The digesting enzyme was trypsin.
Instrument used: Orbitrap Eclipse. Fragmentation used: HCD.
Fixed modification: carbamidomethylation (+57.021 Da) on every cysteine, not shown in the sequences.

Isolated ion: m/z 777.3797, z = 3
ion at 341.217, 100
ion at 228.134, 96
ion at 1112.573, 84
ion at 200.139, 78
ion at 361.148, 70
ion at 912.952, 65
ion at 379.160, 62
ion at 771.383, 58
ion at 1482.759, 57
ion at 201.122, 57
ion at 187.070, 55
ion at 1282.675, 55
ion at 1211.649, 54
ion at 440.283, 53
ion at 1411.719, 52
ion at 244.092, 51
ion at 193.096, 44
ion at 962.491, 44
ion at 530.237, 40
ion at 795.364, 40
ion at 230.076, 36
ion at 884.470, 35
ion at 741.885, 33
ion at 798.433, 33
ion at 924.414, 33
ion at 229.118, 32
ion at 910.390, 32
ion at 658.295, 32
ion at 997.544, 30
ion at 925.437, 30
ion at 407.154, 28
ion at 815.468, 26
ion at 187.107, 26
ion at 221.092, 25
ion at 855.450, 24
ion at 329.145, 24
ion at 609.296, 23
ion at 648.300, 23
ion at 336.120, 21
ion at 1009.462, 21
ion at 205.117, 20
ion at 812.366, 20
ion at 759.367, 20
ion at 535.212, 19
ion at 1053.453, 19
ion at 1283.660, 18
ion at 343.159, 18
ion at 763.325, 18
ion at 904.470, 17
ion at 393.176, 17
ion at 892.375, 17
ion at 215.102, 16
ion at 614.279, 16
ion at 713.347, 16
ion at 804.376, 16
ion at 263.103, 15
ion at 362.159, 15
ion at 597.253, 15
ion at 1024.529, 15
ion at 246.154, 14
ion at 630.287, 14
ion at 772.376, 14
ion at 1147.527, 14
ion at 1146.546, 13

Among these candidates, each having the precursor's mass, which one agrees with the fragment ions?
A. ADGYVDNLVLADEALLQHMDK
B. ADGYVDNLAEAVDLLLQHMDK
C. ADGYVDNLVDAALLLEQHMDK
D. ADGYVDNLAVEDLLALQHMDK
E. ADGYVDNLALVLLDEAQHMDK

Which one? B, ADGYVDNLAEAVDLLLQHMDK. How many b and y ions match? 14 for A, 19 for B, 12 for C, 15 for D and 13 for E.

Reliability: very high
Peak labels:
| m/z | ion |
|---|---|
| 187.070 | b2 |
| 244.092 | b3 |
| 329.145 | int. VDN |
| 336.120 | int. DGY |
| 343.159 | int. DNL |
| 379.160 | a4 |
| 393.176 | y3 |
| 407.154 | b4 |
| 530.237 | y4 |
| 658.295 | y5 |
| 741.885 | y13^2+ |
| 771.383 | y6 |
| 798.433 | y14^2+ |
| 855.450 | y15^2+ |
| 884.470 | y7 |
| 912.952 | y16^2+ |
| 962.491 | y17^2+ |
| 997.544 | y8 |
| 1112.573 | y9 |
| 1211.649 | y10 |
| 1282.675 | y11 |
| 1411.719 | y12 |
| 1482.759 | y13 |